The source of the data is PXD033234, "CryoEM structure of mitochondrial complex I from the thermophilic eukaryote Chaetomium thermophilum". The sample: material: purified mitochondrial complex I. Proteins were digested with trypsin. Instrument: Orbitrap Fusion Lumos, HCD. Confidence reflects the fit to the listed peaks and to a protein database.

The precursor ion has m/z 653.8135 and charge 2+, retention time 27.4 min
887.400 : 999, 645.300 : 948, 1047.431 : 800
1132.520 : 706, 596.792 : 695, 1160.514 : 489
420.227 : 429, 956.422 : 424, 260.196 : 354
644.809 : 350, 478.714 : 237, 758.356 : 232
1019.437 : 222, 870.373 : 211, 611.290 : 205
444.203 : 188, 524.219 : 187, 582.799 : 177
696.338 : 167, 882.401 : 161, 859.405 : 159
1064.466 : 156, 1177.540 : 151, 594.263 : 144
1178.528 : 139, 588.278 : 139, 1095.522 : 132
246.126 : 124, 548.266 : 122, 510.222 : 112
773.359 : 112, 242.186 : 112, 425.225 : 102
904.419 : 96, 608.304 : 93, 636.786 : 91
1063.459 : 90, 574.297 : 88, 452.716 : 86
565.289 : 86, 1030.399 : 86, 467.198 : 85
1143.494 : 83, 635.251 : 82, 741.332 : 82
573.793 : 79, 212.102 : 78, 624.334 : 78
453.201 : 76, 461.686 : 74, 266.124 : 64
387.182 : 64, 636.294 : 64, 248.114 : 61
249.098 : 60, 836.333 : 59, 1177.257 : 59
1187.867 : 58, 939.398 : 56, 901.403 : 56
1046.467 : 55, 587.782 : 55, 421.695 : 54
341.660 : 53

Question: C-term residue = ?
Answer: K (lysine).

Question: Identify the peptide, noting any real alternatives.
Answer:
- NPGRGEFEC[Carbamidomethyl]LK: confident

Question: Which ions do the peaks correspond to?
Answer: 212.10: b2 | 242.19: y2-H2O | 260.20: y2 | 420.23: y3 | 425.23: b4 | 444.20: b8^2 | 524.22: b9^2 | 548.27: y9^2 | 587.78: y10-H2O^2 | 588.28: y10-NH3^2 | 594.26: b6-NH3 | 596.79: y10^2 | 611.29: b6 | 644.81: parent-H2O^2 | 645.30: parent-NH3^2 | 696.34: y5 | 741.33: b7-NH3 | 758.36: b7 | 859.41: a8 | 870.37: b8-NH3 | 882.40: y7 | 887.40: b8 | 1019.44: a9 | 1030.40: b9-NH3 | 1047.43: b9 | 1095.52: y9 | 1132.52: a10 | 1143.49: b10-NH3 | 1160.51: b10

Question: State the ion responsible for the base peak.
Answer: m/z 887.400, ion b8, the first 8 residues (NPGRGEFE), charge 1+.

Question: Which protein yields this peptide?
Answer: NADH-ubiquinone oxidoreductase (CTHT_0010950, G0S0R3, Chaetomium thermophilum), residues 61 to 71.

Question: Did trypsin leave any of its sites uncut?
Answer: After R4; 1 in total.